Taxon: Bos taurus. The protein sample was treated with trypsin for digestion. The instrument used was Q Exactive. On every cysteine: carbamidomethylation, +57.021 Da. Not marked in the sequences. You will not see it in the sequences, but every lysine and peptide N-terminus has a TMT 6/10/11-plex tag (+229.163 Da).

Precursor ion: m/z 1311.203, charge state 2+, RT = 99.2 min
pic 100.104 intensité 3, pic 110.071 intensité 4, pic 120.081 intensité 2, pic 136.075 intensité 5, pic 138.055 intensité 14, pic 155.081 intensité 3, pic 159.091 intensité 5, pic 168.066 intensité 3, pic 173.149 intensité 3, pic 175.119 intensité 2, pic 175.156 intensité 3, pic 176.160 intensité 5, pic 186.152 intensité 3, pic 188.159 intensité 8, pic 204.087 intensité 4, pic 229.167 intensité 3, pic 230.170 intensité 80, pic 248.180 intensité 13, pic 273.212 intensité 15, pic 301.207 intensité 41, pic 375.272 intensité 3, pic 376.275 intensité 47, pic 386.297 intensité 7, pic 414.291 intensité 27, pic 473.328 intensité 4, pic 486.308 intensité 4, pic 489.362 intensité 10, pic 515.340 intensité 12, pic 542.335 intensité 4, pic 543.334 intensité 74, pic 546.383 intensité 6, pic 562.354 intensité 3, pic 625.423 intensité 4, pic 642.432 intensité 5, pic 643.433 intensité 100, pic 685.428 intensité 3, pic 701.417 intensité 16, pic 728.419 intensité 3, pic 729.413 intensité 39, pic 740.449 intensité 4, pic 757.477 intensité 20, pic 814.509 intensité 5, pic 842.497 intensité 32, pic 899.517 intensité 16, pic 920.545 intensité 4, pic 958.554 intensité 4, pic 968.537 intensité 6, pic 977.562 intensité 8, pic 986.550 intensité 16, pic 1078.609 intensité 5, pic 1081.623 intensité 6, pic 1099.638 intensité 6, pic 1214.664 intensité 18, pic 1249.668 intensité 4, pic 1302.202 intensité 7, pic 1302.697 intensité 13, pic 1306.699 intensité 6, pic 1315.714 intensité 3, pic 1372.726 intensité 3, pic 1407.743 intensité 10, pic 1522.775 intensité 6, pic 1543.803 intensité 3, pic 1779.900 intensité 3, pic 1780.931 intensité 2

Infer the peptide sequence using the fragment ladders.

A neutral mass of 2620.391 Da follows from the precursor at m/z 1311.203 with charge 2+.

With water plus a proton (19.018) as the starting point, the y ladder from the C-terminus reads:
y1 376.275: +357.257 = K(+229.16)
y2 489.362: +113.087 = L/I
y3 546.383: +57.021 = G
y4 643.433: +97.050 = P
y5 757.477: +114.044 = N
y6 920.545: +163.068 = Y
y7 977.562: +57.017 = G
y8 1078.609: +101.047 = T
y10 1249.668: +171.059 = possibly G + N
y11 1306.699: +57.031 = G
y12 1407.743: +101.044 = T
y13 1522.775: +115.032 = D
y(n) 1779.900: +257.125 = possibly A + W
Between the last y ion and the whole peptide (MH+): 841.50 = unidentified residues

From the N-terminus, the b series, with one proton (1.007) as its origin:
b1 301.207: +300.200 = A with the terminal +229.16
b2 414.291: +113.084 = L/I
b3 543.334: +129.043 = E
b4 729.413: +186.079 = W
b5 842.497: +113.084 = L/I
b6 899.517: +57.020 = G
b7 986.550: +87.033 = S
b8 1099.638: +113.088 = L/I
b9 1214.664: +115.026 = D
b10 1315.714: +101.050 = T
b11 1372.726: +57.012 = G
b13 1543.803: +171.077 = possibly G + N

These steps get as far as ALEWLGSLDTG<171.077>TGYNPGLK, leaving the gaps open. L = Leu or Ile.

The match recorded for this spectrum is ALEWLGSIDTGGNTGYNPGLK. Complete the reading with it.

171.077 = GN (calculated 171.064)
The whole peptide comes to 2620.390 Da, against 2620.391 measured.

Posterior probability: 99%
Fragment assignments: 136.075 is imm(Y) | 155.081 is internal-PG | 159.091 is imm(W) | 230.170 is intact tag | 273.212 is a1 | 301.207 is b1 | 376.275 is y1 | 386.297 is a2 | 414.291 is b2 | 489.362 is y2 | 515.340 is a3 | 543.334 is b3 | 546.383 is y3 | 625.423 is y4-H2O | 643.433 is y4 | 701.417 is a4 | 729.413 is b4 | 740.449 is y5-NH3 | 757.477 is y5 | 842.497 is b5 | 899.517 is b6 | 920.545 is y6 | 958.554 is a7 | 968.537 is b7-H2O | 977.562 is y7 | 986.550 is b7 | 1078.609 is y8 | 1081.623 is b8-H2O | 1099.638 is b8 | 1214.664 is b9 | 1249.668 is y10 | 1302.202 is prec-H2O(2+) | 1302.697 is prec-NH3(2+) | 1306.699 is y11 | 1315.714 is b10 | 1372.726 is b11 | 1407.743 is y12 | 1522.775 is y13 | 1543.803 is b13 | 1779.900 is y16